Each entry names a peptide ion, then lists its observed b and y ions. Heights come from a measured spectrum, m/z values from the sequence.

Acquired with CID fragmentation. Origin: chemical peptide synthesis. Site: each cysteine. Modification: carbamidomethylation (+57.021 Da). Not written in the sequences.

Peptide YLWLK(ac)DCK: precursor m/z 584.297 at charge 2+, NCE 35
1021.481 [30] [b7] 1004.523 [20] [y7] 891.439 [1000] [y6] 861.451 [150] [b6]
746.424 [100] [b5] 705.360 [370] [y5] 592.276 [220] [y4] 576.318 [80] [b4]
502.765 [40] [y7^2+] 463.234 [180] [b3] 446.223 [330] [y6^2+] 422.170 [130] [y3]
307.143 [170] [y2] 277.155 [220] [b2]

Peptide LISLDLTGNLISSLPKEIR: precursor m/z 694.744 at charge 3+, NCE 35
929.541 [220] [y8] 928.528 [1000] [y17^2+] 927.515 [10] [b9] 898.014 [20] [b17^2+]
885.012 [100] [y16^2+] 828.470 [280] [y15^2+] 770.956 [120] [y14^2+] 756.450 [10] [b7]
714.414 [160] [y13^2+] 655.403 [20] [b6] 642.393 [20] [y5] 635.380 [30] [y11^2+]
542.318 [30] [b5] 314.207 [20] [b3] 288.203 [20] [y2] 227.175 [30] [b2]

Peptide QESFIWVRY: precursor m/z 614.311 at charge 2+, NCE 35
970.515 [320] [y7] 890.441 [40] [b7] 883.482 [90] [y6] 791.372 [20] [b6]
736.414 [270] [y5] 623.330 [1000] [y4] 605.293 [450] [b5] 523.775 [270] [b8^2+]
492.209 [20] [b4] 442.245 [70] [y6^2+] 437.251 [300] [y3] 345.140 [10] [b3]
338.182 [250] [y2] 258.108 [50] [b2]

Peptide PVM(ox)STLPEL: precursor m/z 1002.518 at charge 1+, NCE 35
871.423 [182] [b8] 806.396 [39] [y7] 742.380 [52] [b7] 645.328 [1000] [b6]
532.244 [143] [b5] 471.281 [39] [y4] 431.196 [156] [b4] 358.197 [26] [y3]
344.164 [221] [b3]

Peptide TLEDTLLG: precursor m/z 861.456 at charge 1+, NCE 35
786.424 [1000] [b7] 760.409 [10] [y7] 673.340 [500] [b6] 647.325 [20] [y6]
560.256 [50] [b5] 459.209 [40] [b4]

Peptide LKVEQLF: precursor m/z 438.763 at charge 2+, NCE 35
763.435 [30] [y6] 711.440 [1000] [b6] 635.340 [680] [y5] 598.356 [370] [b5]
536.271 [80] [y4] 470.297 [350] [b4] 407.229 [240] [y3] 382.221 [20] [y6^2+]
356.224 [200] [b6^2+] 341.255 [110] [b3] 299.682 [20] [b5^2+] 279.170 [380] [y2]
242.186 [550] [b2] 235.652 [20] [b4^2+] 166.086 [660] [y1]

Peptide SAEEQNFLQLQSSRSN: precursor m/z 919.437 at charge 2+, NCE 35
1618.782 [40] [b14] 1550.756 [20] [y13] 1462.681 [90] [b13] 1421.713 [110] [y12]
1375.649 [170] [b12] 1293.655 [290] [y11] 1288.617 [620] [b11] 1179.612 [270] [y10]
1160.558 [580] [b10] 1047.474 [430] [b9] 1032.543 [570] [y9] 875.921 [130] [y15^2+]
853.411 [600] [b15^2+] 840.403 [270] [y14^2+] 809.895 [550] [b14^2+] 806.332 [340] [b7]
791.401 [1000] [y7] 775.882 [160] [y13^2+] 711.360 [80] [y12^2+] 678.317 [780] [y6]
659.263 [110] [b6] 590.309 [20] [y10^2+] 550.258 [750] [y5] 545.220 [100] [b5]
516.775 [20] [y9^2+] 463.226 [220] [y4] 417.162 [30] [b4] 376.194 [120] [y3]

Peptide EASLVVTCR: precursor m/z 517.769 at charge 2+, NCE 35
860.418 [40] [b8] 834.450 [90] [y7] 747.418 [60] [y6] 700.388 [20] [b7]
634.334 [390] [y5] 599.340 [90] [b6] 535.266 [1000] [y4] 500.271 [280] [b5]
436.197 [600] [y3] 417.729 [50] [y7^2+] 401.203 [50] [b4] 374.213 [10] [y6^2+]
335.150 [100] [y2] 288.119 [20] [b3] 201.087 [30] [b2] 175.119 [30] [y1]

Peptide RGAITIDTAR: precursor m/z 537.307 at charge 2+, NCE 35
917.505 [110] [y9] 899.495 [130] [b9] 860.484 [20] [y8] 828.457 [50] [b8]
789.446 [20] [y7] 727.410 [1000] [b7] 676.362 [30] [y6] 612.383 [50] [b6]
575.315 [10] [y5] 499.299 [30] [b5] 462.231 [20] [y4] 398.251 [20] [b4]
347.204 [730] [y3] 285.167 [10] [b3] 246.156 [10] [y2] 175.119 [100] [y1]

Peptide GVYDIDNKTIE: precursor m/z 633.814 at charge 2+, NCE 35
1110.531 [79] [y9] 1006.484 [1000] [b9] 947.468 [95] [y8] 832.441 [48] [y7]
777.341 [32] [b7] 663.298 [32] [b6] 605.304 [365] [y10^2+] 604.330 [32] [y5]
560.288 [159] [b10^2+] 555.769 [476] [y9^2+] 548.271 [48] [b5] 503.746 [111] [b9^2+]
490.287 [111] [y4] 474.238 [32] [y8^2+] 435.187 [63] [b4] 320.160 [32] [b3]
261.145 [222] [y2]